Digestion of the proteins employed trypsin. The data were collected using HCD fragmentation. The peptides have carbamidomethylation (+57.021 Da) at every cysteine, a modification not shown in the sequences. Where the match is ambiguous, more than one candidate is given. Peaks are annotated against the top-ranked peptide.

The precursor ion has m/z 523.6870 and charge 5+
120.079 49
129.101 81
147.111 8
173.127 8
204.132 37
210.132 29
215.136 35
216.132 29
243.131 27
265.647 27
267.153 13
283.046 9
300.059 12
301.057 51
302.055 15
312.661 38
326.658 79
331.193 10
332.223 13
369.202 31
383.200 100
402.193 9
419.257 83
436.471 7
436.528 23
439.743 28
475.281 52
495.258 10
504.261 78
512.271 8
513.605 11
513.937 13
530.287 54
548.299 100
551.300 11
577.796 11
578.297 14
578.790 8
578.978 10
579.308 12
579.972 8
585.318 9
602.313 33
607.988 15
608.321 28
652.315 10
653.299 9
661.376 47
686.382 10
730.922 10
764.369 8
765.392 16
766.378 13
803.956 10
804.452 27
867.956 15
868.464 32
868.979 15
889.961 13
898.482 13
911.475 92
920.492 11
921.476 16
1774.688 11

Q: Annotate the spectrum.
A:
Imm-F: 120.079
y1-H2O+: 129.101
y1+: 147.111
y2+: 204.132
y4++: 210.132
y5-H2O++: 265.647
y6++: 331.193
y3+: 332.223
internal ESKG: 402.193
y4+: 419.257
b12+++: 513.937
y5-H2O+: 530.287
y5+: 548.299
b9++: 578.297
y15+++: 579.308
b14+++: 585.318
b5+: 653.299
y6+: 661.376
b6+: 766.378
y14++: 803.956
b14-H2O++: 868.464

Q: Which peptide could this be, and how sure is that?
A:
* (-17.03)-QREQQLLEFLDRLTSLLESKGK (99%)